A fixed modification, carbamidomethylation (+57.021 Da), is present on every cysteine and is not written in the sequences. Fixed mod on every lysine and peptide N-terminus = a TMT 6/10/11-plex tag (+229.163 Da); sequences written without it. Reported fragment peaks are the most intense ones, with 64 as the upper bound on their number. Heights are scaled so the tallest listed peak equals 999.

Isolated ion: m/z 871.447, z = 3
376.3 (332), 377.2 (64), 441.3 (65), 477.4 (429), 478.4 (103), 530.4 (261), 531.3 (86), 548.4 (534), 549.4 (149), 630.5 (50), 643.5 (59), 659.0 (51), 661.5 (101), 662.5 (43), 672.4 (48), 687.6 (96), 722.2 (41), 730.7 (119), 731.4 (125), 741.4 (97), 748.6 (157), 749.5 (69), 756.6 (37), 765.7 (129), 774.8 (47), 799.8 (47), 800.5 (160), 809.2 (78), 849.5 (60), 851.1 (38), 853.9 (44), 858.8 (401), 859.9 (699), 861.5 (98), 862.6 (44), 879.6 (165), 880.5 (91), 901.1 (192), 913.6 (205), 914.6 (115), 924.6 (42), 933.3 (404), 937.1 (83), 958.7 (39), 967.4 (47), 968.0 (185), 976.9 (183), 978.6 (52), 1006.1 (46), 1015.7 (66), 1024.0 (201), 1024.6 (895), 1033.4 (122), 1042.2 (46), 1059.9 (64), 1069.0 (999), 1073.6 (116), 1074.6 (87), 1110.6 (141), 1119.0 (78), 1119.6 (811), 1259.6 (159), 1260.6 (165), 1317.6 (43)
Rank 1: QQGEQICWGGSSSVMSLATK, very high, 99%
Calculated monoisotopic mass: 2611.3140 Da
Explained intensity: 58%
Bonds covered: 13 of 19
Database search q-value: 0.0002
Protein's organism: Homo sapiens
Measured neutral mass: 2611.319 Da
Order not fixed by the main ion series: Q1-E4
Ions assigned: [(376.3, "y1"), (377.2, "y1+i"), (477.4, "y2"), (478.4, "y2+i"), (530.4, "y3-18"), (531.3, "y3-18+i"), (548.4, "y3"), (549.4, "y3+i"), (643.5, "y4-18"), (661.5, "y4"), (662.5, "y4+i"), (672.4, "b4"), (687.6, "b10^2"), (748.6, "y5"), (749.5, "y5+i"), (765.7, "b12-18^2"), (800.5, "b5"), (858.8, "b14-18^2"), (861.5, "y6-18"), (879.6, "y6"), (880.5, "y6+i"), (913.6, "b6"), (914.6, "b6+i"), (933.3, "b15^2"), (976.9, "b16^2"), (978.6, "y7"), (1024.0, "b17-18^2"), (1033.4, "b17^2"), (1069.0, "b18^2"), (1073.6, "b7"), (1074.6, "b7+i"), (1259.6, "b8")]

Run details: The biological source of the sample is Homo sapiens. The sample: run type: fraction series; strain: Jurkat; material: cells; health: T-cell acute lymphoblastic leukemia cell line; time: 4 hours; tmt channels: vehicle (DMSO) x3, ALV1 1 µM, ALV2 1 µM; fraction: 9. The digestion used trypsin. Fragmentation by CID; spectra measured on Orbitrap Fusion Lumos. Fragment m/z values are accurate only to about 0.5.